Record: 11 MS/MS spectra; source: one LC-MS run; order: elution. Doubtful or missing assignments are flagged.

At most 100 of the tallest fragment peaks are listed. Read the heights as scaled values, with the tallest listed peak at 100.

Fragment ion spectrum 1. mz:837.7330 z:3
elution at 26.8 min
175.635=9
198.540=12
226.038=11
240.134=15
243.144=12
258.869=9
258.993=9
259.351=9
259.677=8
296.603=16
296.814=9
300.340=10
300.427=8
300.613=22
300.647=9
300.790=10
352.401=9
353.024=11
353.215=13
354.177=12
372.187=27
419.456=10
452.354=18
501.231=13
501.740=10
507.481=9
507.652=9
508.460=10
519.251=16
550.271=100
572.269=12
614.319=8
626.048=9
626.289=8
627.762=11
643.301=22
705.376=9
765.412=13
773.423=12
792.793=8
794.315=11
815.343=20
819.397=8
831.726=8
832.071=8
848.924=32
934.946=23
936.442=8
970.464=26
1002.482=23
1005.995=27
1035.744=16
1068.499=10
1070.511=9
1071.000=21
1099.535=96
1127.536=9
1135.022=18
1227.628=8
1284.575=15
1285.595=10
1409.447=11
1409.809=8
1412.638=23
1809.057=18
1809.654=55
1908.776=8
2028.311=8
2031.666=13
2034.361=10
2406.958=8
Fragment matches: y12++ 550.271 | y12 1099.535 | y18++ 848.924 | b4 372.187 | y22++ 1005.995 | y21++ 970.464 | b15 1412.638 | y20++ 934.946 | y11 1002.482 | b7 643.301 | b9 815.343 | y24++ 1135.022 | y6 519.251 | b14 1284.575 | b5 501.231 | b6 572.269 | b4-H2O 354.177 | b3 243.144 | b12 1068.499 | y11++ 501.740 | y23++ 1070.511 | y13 1227.628 | p-H2O+++ 831.726 | b7-NH3 626.289 | p-NH3+++ 832.071 | y13++ 614.319
Best hit: GGKEEAAGDGPVSEKPPAESVGNGGSK (prob. 0.90)
Protein's organism: Homo sapiens; Neutral mass: 2510.177 Da

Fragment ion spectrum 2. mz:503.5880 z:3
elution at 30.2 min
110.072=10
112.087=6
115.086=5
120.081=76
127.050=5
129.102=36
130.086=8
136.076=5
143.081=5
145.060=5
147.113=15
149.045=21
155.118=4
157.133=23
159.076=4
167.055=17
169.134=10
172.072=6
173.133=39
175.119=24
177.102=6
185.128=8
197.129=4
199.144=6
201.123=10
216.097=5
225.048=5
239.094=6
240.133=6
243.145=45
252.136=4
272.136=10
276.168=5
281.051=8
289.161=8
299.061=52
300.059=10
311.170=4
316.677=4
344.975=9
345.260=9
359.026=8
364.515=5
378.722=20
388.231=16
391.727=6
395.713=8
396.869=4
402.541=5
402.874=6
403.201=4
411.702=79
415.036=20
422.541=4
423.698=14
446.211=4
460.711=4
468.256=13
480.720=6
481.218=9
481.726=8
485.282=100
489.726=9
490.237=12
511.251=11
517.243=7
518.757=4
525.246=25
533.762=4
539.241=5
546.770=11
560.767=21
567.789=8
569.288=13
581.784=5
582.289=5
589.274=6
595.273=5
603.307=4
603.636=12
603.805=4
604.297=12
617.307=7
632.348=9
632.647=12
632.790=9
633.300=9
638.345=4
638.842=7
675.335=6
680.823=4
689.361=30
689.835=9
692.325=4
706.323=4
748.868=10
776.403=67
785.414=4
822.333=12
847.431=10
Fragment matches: imm. F 120.081 | y1-H2O 129.102 | y9-NH3++ 560.767 | y1 147.113 | y9++ 569.288 | imm. H 110.072 | y1-NH3 130.086 | y10-NH3++ 617.307 | b2 172.072 | y4++ 276.168 | y5 638.345 | y8++ 518.757 | y6 785.414 | y5-NH3++ 311.170 | b7-H2O 706.323
Best hit: NGSLTNHFSFEKK (prob. 0.90)
Protein's organism: Homo sapiens; Neutral mass: 1507.742 Da

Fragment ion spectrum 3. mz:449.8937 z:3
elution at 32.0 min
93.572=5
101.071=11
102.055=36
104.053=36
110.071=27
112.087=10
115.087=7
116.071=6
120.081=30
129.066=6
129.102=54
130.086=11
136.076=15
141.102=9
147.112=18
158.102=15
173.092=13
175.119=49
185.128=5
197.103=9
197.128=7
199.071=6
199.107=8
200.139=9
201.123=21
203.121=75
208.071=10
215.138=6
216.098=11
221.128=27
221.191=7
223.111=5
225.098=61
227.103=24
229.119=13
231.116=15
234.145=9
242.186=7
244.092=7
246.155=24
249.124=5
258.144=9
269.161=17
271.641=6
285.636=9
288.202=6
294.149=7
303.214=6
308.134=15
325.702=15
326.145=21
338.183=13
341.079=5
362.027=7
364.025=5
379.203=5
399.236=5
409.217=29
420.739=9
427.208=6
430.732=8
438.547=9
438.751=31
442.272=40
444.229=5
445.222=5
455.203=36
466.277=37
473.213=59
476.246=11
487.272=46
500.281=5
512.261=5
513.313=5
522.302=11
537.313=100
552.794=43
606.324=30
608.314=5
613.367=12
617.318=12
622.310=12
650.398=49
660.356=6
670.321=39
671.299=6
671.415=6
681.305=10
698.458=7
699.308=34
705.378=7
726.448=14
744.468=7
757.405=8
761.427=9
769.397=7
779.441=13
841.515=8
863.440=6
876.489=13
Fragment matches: y1 175.119 | y8++ 487.272 | y9++ 552.794 | imm. E 102.055 | imm. M 104.053 | y2 246.155 | y10++ 617.318 | a2 216.098 | y4 476.246 | imm. R-NH3 112.087 | y7++ 430.732 | b2 244.092 | y10-H2O++ 608.314
Best hit: NEMLRVETEAR (prob. 0.90)
Protein's organism: Homo sapiens; Neutral mass: 1346.659 Da
Probably mixed in: SHTFPELAYRK, charge 3, m/z 450.24; its peaks: y1 147.112 | b2 225.098 | y2 303.214 | b3 326.145 | y3 466.277 | b4 473.213 | y4 537.313 | y5 650.398 | b6 699.308 | y6 779.441 | y7 876.489

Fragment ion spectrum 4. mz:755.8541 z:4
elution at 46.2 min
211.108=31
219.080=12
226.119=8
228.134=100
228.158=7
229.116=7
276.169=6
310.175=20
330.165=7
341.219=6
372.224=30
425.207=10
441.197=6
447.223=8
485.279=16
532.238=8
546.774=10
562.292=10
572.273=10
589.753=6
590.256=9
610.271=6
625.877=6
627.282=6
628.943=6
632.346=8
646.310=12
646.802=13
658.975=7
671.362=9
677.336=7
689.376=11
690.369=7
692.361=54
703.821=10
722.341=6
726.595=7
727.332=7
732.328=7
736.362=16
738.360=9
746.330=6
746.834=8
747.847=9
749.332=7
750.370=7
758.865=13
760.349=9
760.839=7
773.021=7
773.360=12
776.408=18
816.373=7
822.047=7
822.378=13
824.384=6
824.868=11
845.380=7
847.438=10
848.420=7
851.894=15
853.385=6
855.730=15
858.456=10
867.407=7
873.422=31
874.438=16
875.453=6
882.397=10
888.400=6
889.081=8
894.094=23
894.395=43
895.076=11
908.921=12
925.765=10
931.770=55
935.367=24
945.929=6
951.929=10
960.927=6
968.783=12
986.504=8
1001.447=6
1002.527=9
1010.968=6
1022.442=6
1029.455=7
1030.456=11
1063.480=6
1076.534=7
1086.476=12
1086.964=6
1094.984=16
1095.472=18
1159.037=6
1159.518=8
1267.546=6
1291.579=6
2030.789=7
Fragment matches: b2 228.134 | y24+++ 931.770 | b2-NH3 211.108 | y8 873.422 | y7 736.362 | y19++ 1094.984 | y15++ 851.894 | y22+++ 855.730 | y21+++ iso1 822.378 | y13++ 758.865 | y16++ 908.921 | y19-NH3++ 1086.476 | y20+++ iso1 773.360 | y18++ 1030.456 | y10++ 562.292 | y9 986.504 | int. IDT 330.165 | y21+++ 822.047 | y20+++ 773.021 | y12++ 677.336 | b3 341.219 | y20++ 1159.037
Best hit: VQIDTFKENENGEYTEHLHSASCQIK (prob. 0.99)
Protein's organism: Homo sapiens; Neutral mass: 3019.387 Da

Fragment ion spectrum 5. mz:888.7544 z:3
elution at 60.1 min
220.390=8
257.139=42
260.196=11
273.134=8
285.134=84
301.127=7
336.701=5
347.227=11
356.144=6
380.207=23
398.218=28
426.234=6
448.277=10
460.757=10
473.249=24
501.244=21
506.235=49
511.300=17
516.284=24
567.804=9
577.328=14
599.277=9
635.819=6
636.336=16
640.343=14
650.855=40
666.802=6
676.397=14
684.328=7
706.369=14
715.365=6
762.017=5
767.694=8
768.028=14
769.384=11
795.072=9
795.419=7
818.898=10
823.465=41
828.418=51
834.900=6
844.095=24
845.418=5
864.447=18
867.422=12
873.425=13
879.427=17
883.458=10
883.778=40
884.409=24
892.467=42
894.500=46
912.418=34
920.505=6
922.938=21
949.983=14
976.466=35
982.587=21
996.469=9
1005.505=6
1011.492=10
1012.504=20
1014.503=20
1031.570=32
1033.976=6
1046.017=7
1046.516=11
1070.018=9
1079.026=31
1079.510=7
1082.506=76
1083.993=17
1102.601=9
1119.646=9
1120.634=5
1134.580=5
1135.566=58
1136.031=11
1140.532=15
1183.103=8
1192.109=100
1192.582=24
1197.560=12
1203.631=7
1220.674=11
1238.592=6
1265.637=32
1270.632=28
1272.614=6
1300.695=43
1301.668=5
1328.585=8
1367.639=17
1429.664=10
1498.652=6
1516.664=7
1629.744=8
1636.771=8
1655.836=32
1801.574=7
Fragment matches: y19++ 1082.506 | y17++ 976.466 | a4 473.249 | b4 501.244 | y20+++ iso1 768.028 | y7++ 460.757 | y9++ 567.804 | y20+++ 767.694 | y7 920.505 | y14++ 834.900 | y18++ 1033.976 | y5++ 336.701
Best hit: VTYHPDGPEGQAYDVDFTPPFRR (prob. 0.90)
Protein's organism: Homo sapiens; Neutral mass: 2663.241 Da

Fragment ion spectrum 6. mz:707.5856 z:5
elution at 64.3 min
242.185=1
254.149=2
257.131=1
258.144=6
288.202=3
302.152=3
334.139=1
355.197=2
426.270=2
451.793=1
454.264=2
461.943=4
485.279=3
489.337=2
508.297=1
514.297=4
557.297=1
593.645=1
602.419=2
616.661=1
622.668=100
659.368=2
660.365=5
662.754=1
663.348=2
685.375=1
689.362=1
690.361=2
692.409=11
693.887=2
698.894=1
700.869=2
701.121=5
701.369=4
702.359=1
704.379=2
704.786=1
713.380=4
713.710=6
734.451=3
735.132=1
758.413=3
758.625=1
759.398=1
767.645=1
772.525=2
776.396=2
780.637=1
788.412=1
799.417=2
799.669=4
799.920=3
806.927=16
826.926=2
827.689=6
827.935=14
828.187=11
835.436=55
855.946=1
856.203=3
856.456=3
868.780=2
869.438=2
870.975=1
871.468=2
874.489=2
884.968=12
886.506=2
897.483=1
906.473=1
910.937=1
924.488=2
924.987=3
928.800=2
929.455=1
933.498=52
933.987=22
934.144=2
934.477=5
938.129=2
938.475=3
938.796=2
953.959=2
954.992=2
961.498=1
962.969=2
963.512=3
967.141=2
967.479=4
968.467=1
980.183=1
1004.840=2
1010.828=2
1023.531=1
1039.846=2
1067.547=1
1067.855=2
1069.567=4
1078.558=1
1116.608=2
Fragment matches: y11++ 692.409 | y18+++ iso1 713.710 | y24+++ iso1 934.477 | y4 514.297 | y18+++ 713.380 | y18++ 1069.567 | y11+++ 461.943 | y2 288.202 | y16++ 963.512 | b6 734.451 | y6 758.413 | y24+++ 934.144 | y22+++ 868.780 | y7 886.506 | y16-NH3++ 954.992 | b19-NH3++ 1067.547 | b16++ 897.483 | b12++ 698.894 | y14++ 870.975
Best hit: IIIKEHPVIESHPDNALEDLRLDKPFPELR (prob. 0.90)
Protein's organism: Homo sapiens; Neutral mass: 3532.892 Da
Probably mixed in: SGLPVGPENGVELSKEELIR, charge 3, m/z 708.38; its peaks: b3 258.144 | b4 355.197 | b5 454.264 | y5 659.368 | y7 874.489

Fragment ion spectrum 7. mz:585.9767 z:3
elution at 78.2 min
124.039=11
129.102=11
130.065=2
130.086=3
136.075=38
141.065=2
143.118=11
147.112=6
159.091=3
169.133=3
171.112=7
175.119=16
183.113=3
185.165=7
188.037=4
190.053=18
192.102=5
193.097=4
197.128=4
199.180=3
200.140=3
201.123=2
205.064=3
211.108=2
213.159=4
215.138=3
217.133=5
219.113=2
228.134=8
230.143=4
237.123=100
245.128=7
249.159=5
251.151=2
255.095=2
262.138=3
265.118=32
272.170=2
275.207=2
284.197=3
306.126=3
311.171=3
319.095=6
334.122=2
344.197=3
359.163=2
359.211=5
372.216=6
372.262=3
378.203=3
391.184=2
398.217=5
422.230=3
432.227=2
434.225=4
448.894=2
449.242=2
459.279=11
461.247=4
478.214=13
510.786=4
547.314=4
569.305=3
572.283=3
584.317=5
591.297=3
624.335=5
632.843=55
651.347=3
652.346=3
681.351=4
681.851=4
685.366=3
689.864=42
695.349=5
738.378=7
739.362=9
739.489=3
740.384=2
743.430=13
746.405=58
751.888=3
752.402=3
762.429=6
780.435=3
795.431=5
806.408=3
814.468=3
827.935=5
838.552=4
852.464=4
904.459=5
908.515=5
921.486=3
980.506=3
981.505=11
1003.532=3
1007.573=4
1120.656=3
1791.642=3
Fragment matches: a2 237.123 | y12++ 746.405 | y10++ 632.843 | y11++ 689.864 | imm. Y 136.075 | b2 265.118 | y1 175.119 | y3 459.279 | int. IN 228.134 | int. PF 245.128 | int. PF-CO 217.133 | b8-H2O 904.459 | y9++ 584.317 | y13++ 827.935 | y10-NH3++ 624.335 | y11-NH3++ iso1 681.851 | y11-NH3++ 681.351 | y8++ 510.786 | y3++ 230.143 | y7++ 461.247 | y5++ 344.197 | y7 921.486 | int. IN-CO 200.140 | b3 378.203 | y8-NH3 1003.532
Best hit: TYINPFVSFLDQRR (prob. 0.50); else TYINPFVSFIDQRR (prob. 0.50)
Neutral mass: 1754.908 Da

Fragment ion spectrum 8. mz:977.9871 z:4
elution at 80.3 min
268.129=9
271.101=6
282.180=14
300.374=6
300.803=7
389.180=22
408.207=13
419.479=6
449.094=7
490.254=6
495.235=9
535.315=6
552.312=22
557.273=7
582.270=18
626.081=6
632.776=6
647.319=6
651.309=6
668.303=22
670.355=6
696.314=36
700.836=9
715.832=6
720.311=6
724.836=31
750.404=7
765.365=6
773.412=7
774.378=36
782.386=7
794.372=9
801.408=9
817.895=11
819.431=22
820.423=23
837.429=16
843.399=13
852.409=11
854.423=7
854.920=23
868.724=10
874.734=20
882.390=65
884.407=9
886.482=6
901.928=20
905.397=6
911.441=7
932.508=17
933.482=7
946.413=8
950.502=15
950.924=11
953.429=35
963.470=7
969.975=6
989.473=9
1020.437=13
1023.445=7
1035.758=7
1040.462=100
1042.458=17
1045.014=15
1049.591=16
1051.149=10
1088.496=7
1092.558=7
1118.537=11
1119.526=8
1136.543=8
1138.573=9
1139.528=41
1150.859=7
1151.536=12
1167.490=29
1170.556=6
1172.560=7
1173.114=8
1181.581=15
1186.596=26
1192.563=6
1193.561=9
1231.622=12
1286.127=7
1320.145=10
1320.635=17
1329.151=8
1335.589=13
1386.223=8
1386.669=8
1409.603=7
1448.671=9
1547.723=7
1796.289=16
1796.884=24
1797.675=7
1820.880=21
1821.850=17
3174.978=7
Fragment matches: y10 1040.462 | y8 882.390 | y11 1139.528 | b14++ 774.378 | y7 696.314 | y9 953.429 | b13++ 724.836 | b10 1167.490 | b23++ 1186.596 | b12++ 668.303 | int. PKPGTA 552.312 | b17 1820.880 | b17-H2O++ 901.928 | y6 582.270 | b26-NH3++ 1320.635 | y24++ 1181.581 | y21++ 1045.014 | int. PAL 282.180 | b9 1020.437 | y4 408.207 | b12 1335.589 | b15++ 817.895 | b16-H2O++ 852.409 | b26-H2O++ 1320.145 | b13 1448.671 | y5 495.235 | b26++ 1329.151 | y10-NH3 1023.445 | b14 1547.723 | b11++ 632.776 | b14-H2O++ 765.365 | b6 647.319 | b8 905.397 | b13-H2O++ 715.832
Best hit: GRSAFQEEDFPALVSSVPKPGTAPTSLVSAWNSSSSSK (prob. 0.99)
Protein's organism: Homo sapiens; Neutral mass: 3907.919 Da

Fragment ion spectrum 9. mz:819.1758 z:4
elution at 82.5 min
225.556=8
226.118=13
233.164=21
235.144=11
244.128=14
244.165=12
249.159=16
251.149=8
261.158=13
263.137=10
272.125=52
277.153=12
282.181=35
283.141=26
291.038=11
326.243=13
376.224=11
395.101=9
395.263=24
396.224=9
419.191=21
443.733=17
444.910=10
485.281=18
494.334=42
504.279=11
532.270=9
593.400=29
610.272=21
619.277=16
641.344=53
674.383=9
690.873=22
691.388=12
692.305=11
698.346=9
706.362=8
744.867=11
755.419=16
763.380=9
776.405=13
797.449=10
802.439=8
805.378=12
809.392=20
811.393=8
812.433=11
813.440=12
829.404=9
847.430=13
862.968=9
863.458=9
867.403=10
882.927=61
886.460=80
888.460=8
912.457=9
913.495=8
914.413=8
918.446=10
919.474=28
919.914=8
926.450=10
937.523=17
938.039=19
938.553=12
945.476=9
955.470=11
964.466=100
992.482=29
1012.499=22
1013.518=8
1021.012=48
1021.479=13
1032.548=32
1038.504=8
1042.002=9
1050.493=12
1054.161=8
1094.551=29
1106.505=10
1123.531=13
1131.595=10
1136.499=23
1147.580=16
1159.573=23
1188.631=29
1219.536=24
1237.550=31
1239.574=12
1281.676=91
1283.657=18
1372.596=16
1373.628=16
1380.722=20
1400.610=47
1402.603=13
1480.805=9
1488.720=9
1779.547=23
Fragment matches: y11 1281.676 | y7 886.460 | y11++ 641.344 | b11 1400.610 | int. PALLV 494.334 | int. PAL 282.181 | b10 1237.550 | int. PALLVV 593.400 | int. PAN 283.141 | int. PALL 395.263 | b10-H2O 1219.536 | b9 1136.499 | y12++ 690.873 | b10-H2O++ 610.272 | y12 1380.722 | y7++ 443.733 | y17++ 937.523 | b10++ 619.277 | int. LLV 326.243 | b8 1021.479 | b6 805.378 | b11-NH3++ 692.305 | int. PANI 396.224 | y5 674.383
Best hit: INERYELCDTYPALLVVPANIPDEELKR (prob. 0.90)
Protein's organism: Homo sapiens; Neutral mass: 3272.674 Da

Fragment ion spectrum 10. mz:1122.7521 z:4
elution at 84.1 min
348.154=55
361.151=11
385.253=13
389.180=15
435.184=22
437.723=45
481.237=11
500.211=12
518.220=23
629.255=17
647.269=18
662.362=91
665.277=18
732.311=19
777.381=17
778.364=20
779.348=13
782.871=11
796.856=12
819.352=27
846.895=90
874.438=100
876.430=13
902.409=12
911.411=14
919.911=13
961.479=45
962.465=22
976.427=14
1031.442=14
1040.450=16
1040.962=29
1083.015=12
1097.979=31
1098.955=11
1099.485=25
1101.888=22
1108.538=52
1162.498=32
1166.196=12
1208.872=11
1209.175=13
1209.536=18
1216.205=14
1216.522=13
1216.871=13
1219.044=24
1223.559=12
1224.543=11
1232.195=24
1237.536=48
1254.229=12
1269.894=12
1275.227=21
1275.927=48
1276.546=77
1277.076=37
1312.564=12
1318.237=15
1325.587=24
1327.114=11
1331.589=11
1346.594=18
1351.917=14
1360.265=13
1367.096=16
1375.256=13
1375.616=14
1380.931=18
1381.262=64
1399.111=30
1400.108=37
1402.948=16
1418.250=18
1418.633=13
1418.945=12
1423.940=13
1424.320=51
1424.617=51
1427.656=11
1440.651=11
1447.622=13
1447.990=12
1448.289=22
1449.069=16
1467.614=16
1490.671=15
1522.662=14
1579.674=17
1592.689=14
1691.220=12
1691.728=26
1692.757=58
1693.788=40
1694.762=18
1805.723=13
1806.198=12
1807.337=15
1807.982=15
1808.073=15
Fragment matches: y8 874.438 | y6 662.362 | y15++ 846.895 | y36+++ iso1 1381.262 | y15 1692.757 | b3 348.154 | y10 1108.538 | y32+++ 1237.536 | y9 961.479 | y8++ 437.723 | y20++ 1162.498 | y19++ 1097.979 | y24++ 1399.111 | y29++ iso1 1691.728 | y23++ 1325.587 | y21++ 1219.044 | b5-H2O 518.220 | b4 435.184 | y33+++ 1275.227 | b7 778.364 | y19+++ 732.311 | b6 665.277 | y36+++ 1380.931 | b6-H2O 647.269 | y7 777.381 | y24-CH4SO++ 1367.096 | y18++ 1040.450 | y13 1467.614 | y34+++ 1318.237 | b9-H2O 976.427 | y16++ 911.411 | y18-H2O++ 1031.442 | b14 1592.689 | y35+++ 1351.917 | y38+++ 1447.622 | b16++ 919.911 | y37+++ 1423.940 | y3 385.253 | b14++ 796.856 | y11 1223.559 | b19++ 1083.015 | y16-H2O++ 902.409 | y29++ 1691.220 | b13-H2O 1427.656 | int. M(ox)VN 361.151 | y9++ 481.237 | b12 1331.589
Best hit: FAESTEISELSHNFVM(ox)VNLEDEEEPKDEDFSPDGGYIPR (prob. 0.99)
Protein's organism: Homo sapiens; Neutral mass: 4486.979 Da

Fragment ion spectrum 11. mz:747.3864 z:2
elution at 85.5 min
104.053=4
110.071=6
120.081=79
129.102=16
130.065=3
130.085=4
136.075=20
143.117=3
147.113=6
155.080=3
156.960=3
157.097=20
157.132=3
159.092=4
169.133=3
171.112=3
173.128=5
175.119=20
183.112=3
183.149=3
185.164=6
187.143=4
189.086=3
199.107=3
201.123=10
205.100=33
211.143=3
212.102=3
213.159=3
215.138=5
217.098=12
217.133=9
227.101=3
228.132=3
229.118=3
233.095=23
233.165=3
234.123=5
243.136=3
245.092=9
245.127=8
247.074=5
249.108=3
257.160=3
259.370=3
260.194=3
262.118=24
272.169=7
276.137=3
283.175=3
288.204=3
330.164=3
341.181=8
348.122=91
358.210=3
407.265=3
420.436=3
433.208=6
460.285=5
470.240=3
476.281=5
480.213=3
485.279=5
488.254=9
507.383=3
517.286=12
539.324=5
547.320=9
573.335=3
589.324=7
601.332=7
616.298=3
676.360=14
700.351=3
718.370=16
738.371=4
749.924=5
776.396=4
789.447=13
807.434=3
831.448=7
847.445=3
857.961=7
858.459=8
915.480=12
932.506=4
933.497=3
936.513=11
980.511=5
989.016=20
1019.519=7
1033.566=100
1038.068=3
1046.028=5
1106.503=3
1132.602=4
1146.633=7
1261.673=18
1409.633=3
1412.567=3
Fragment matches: y9 1033.566 | b3 348.122 | imm. F 120.081 | a2 205.100 | b2 233.095 | y1 175.119 | y11 1261.673 | y6 676.360 | y7 789.447 | y9++ 517.286 | y8 936.513 | int. DL-CO 201.123 | y5 547.320 | int. PF-CO 217.133 | int. PF 245.127 | int. MD 247.074 | y4 476.281 | int. TL 215.138 | p-H2O++ 738.371 | int. TL-CO 187.143 | imm. M 104.053 | int. DL 229.118 | int. LP-CO 183.149 | int. LE 243.136 | int. LPF 358.210 | int. LP 211.143 | y2 288.204 | int. ST 189.086
Best hit: TMDLPFLEASTLR (prob. 0.99)
Protein's organism: Homo sapiens; Neutral mass: 1492.758 Da

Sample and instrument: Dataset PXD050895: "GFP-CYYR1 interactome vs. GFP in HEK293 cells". Organism: Homo sapiens. Conditions of this sample: strain: HEK293; material: cell lysate; extract: GFP-Trap affinity pull-down. Digestion enzyme: trypsin. MS/MS on Q Exactive HF-X, fragmentation by HCD.